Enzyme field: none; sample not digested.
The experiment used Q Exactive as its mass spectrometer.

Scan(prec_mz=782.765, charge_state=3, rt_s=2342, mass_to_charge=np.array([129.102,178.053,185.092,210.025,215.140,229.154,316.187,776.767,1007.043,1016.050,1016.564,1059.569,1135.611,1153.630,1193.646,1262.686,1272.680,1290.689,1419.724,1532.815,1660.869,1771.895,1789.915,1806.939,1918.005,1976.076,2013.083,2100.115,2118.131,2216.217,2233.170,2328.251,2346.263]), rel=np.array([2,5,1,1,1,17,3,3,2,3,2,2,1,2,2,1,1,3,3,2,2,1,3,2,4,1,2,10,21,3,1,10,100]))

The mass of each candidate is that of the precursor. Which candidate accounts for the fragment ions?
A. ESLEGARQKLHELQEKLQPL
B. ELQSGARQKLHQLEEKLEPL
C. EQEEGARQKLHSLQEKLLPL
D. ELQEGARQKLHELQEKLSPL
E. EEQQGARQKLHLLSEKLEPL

D; ELQEGARQKLHELQEKLSPL.

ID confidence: very strong
Fragment ions: {"229.154": "y2+", "316.187": "y3+", "1193.646": "y10+", "1976.076": "y17+", "1153.630": "b10+", "1290.689": "b11+", "1419.724": "b12+", "1532.815": "b13+", "1660.869": "b14+", "1789.915": "b15+", "1918.005": "b16+", "1016.050": "b17++", "2118.131": "b18+", "1059.569": "b18++", "1135.611": "b10-H2O+", "1272.680": "b11-H2O+", "1771.895": "b15-H2O+", "2013.083": "b17-H2O+", "1007.043": "b17-H2O++", "2100.115": "b18-H2O+", "215.140": "a2+", "1262.686": "a11+", "776.767": "precursor-H2O+++", "2346.263": "precursor+", "185.092": "internal SP"}